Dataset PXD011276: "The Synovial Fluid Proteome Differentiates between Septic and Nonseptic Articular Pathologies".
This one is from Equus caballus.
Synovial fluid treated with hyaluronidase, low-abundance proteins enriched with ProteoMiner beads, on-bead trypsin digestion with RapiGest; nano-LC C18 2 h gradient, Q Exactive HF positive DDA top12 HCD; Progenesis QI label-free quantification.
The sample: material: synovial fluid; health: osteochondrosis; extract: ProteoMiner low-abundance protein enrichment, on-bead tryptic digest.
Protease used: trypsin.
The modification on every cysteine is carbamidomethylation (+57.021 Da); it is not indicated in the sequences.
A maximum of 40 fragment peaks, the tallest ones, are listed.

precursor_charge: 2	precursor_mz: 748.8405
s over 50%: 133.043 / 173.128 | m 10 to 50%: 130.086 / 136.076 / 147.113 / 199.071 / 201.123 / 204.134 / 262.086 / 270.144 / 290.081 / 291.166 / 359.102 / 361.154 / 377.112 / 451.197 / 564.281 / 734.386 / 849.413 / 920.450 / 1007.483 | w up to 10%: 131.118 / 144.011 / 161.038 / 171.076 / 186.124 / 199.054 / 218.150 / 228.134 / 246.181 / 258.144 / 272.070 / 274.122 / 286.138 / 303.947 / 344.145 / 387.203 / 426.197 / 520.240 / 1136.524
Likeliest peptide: SLCESADGILCSGK
Conf.: 99%
Modifications: only the fixed ones
Molecular formula: C59H101N17O24S2
Matched intensity: 84%
Bonds covered: 11 of 13
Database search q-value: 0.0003
Source protein: Integrin beta-like protein 1 (ITGBL1, A0A9L0SZM1)
Organism: Equus caballus
Precursor neutral mass: 1495.666 Da
Labelled peaks:
147.11,y1
204.13,y2
291.17,y3
451.20,y4
564.28,y5
734.39,y7
849.41,y8
920.45,y9
1007.48,y10
1136.52,y11
201.12,b2
361.15,b3
130.09,y1-NH3
186.12,y2-H2O
173.13,a2
262.09,internal CE-CO
272.07,internal CE-H2O
274.12,internal LC
286.14,internal DGI
290.08,internal CE
359.10,internal CES-H2O
377.11,internal CES
387.20,internal ILC
133.04,imm. C(cam)